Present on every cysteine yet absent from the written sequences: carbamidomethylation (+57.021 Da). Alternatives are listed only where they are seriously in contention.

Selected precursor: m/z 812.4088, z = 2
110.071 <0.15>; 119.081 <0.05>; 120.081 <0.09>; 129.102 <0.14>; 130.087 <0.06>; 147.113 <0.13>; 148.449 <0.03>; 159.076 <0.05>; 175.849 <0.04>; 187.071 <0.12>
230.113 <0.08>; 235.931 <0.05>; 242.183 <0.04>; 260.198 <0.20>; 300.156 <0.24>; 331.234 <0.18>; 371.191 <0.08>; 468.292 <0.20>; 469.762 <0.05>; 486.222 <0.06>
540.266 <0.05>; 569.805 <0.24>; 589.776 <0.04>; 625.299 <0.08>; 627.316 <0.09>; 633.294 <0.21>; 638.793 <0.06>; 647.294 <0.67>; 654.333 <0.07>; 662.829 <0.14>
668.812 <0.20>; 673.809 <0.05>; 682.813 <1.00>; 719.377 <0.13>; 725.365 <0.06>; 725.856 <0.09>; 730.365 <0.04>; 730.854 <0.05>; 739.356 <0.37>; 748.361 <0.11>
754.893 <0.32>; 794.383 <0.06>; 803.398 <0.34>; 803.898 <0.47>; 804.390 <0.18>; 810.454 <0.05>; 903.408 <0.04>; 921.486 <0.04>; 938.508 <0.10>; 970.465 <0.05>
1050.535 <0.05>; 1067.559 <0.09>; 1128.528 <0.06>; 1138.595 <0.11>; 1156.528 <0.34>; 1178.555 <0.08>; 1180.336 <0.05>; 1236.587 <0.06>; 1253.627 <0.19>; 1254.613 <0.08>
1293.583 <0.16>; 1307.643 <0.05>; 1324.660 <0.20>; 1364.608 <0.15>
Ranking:
#1 DAIADAEQRGEHALK (very strong)
Molecular formula: C67H110N22O25
Theoretical neutral mass: 1622.8012 Da
Precursor error: +1.1 ppm
Explained intensity: 79%
Backbone bonds with an ion: 13 of 14
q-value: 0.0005
Protein match: Keratin, type II cytoskeletal 2 epidermal (KRT2, P35908)
Protein positions: 422-436
Labelled peaks:
| m/z | ion |
|---|---|
| 110.071 | imm H |
| 129.102 | y1-H2O |
| 130.087 | y1-NH3 |
| 147.113 | y1 |
| 159.076 | a2 |
| 187.071 | b2 |
| 260.198 | y2 |
| 300.156 | b3 |
| 331.234 | y3 |
| 371.191 | b4 |
| 468.292 | y4 |
| 469.762 | y8(2+) |
| 486.222 | b5 |
| 569.805 | y10(2+) |
| 627.316 | y11(2+) |
| 647.294 | b12(2+) |
| 662.829 | y12(2+) |
| 673.809 | b13-H2O(2+) |
| 682.813 | b13(2+) |
| 719.377 | y13(2+) |
| 739.356 | b14(2+) |
| 754.893 | y14(2+) |
| 803.398 | precursor-H2O(2+) |
| 803.898 | precursor-NH3(2+) |
| 810.454 | y7 |
| 921.486 | y8-NH3 |
| 938.508 | y8 |
| 970.465 | b9 |
| 1050.535 | y9-NH3 |
| 1067.559 | y9 |
| 1128.528 | a11 |
| 1138.595 | y10 |
| 1156.528 | b11 |
| 1236.587 | y11-NH3 |
| 1253.627 | y11 |
| 1293.583 | b12 |
| 1307.643 | y12-NH3 |
| 1324.660 | y12 |
| 1364.608 | b13 |

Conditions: Biological source: Homo sapiens. Recorded for this sample: material: skin. Digested with trypsin. The fragmentation method was HCD, and the measurements were made on Orbitrap Exploris 480.